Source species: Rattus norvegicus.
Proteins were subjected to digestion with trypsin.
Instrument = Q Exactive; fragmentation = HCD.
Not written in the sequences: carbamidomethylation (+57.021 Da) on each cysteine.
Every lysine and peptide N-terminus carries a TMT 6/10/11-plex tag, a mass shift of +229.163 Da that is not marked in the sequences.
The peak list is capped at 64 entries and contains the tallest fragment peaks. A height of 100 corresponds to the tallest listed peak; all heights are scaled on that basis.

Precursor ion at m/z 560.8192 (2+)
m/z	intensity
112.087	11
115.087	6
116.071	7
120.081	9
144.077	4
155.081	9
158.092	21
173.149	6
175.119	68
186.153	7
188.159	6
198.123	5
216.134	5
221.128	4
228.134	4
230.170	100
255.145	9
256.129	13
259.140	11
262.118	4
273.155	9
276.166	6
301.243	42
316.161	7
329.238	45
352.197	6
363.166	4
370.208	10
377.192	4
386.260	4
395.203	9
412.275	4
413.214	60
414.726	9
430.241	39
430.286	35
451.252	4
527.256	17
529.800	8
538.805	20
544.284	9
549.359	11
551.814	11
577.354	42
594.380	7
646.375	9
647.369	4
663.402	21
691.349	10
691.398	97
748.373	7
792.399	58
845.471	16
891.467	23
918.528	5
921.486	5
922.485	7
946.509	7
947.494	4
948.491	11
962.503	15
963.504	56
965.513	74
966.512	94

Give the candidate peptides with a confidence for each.
#1 VTFNPGTR, 99%

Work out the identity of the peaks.
intact tag	230.170
b4	691.398
y1	175.119
y4-NH3	413.214
y7	792.399
b1	329.238
a1	301.243
b3	577.354
y4	430.241
b2	430.286
y1-NH3	158.092
a4	663.402
y5-NH3	527.256
b6	845.471
int(PGT)	256.129
a3	549.359
y2-NH3	259.140
precursor-H2O²⁺	551.814
immonium R-NH3	112.087
y6	691.349
y5	544.284
int(PG)	155.081
immonium F	120.081
y3-NH3	316.161
y2	276.166
int(TFN)	363.166
b2-H2O	412.275
int(FN)	262.118

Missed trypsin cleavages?
Count: 0.

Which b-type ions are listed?
b1, b2, b3, b4 and b6.

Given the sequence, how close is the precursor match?
The deviation from the calculated m/z of 560.8193 is -0.1 ppm.

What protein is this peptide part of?
T-cell surface glycoprotein CD4 (Cd4, P05540), residues 127 to 134.